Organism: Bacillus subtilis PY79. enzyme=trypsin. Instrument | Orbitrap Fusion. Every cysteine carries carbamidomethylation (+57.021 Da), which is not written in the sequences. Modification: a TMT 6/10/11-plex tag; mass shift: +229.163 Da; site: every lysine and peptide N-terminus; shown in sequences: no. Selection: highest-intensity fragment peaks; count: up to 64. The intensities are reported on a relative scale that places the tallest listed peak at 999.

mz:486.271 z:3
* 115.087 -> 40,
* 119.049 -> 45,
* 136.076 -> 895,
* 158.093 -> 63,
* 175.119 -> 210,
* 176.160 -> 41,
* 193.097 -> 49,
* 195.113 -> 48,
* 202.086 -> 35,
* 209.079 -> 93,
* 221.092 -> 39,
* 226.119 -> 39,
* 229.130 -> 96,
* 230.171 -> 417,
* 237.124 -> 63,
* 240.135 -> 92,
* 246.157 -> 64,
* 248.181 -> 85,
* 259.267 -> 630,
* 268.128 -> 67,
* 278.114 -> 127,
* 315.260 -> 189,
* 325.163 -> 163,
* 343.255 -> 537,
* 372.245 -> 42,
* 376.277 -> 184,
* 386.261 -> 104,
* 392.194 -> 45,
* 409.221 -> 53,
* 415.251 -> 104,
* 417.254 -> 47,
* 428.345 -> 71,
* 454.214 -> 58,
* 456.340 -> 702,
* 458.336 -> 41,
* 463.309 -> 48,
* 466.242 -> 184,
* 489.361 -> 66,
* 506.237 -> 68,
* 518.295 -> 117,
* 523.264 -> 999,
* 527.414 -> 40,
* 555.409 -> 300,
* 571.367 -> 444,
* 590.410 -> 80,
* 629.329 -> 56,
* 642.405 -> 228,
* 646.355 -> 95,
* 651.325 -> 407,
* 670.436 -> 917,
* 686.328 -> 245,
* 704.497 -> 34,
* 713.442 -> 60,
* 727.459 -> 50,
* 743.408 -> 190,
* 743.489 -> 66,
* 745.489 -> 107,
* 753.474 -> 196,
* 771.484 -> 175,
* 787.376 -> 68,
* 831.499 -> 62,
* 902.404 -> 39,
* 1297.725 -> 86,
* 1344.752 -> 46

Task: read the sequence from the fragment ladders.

Since the precursor at m/z 486.271 has charge 3+, its neutral mass is 1455.791 Da.

y series, C-terminal end first, starting from the mass of water plus a proton (19.018):
y1 175.119: +156.101 = R
y2 246.157: +71.038 = A
y3 409.221: +163.064 = Y
y4 466.242: +57.021 = G
y5 523.264: +57.022 = G
y6 686.328: +163.064 = Y
y7 787.376: +101.048 = T
y8 902.404: +115.028 = D
The gap from the last y ion to the whole peptide (MH+) is 554.39, which corresponds to an open gap

b series read N-terminus first; origin at a proton (1.007):
b1 343.255: +342.248 = L/I with the terminal +229.16
b2 456.340: +113.085 = L/I
b3 555.409: +99.069 = V
b4 670.436: +115.027 = D
b5 771.484: +101.048 = T

Match: IIVDTYGGYAR, calculated mass 1455.792 Da. Caveat: nothing in these steps tells L from I.

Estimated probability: 99%
Peaks accounted for:
* 175.119 = y1
* 246.157 = y2
* 409.221 = y3
* 466.242 = y4
* 523.264 = y5
* 686.328 = y6
* 787.376 = y7
* 902.404 = y8
* 343.255 = b1
* 456.340 = b2
* 555.409 = b3
* 670.436 = b4
* 771.484 = b5
* 158.093 = y1-NH3
* 229.130 = y2-NH3
* 392.194 = y3-NH3
* 506.237 = y5-NH3
* 753.474 = b5-H2O
* 315.260 = a1
* 428.345 = a2
* 527.414 = a3
* 743.489 = a5
* 193.097 = internal-YG-CO
* 221.092 = internal-YG
* 278.114 = internal-YGG
* 136.076 = imm Y
* 230.171 = cleaved tag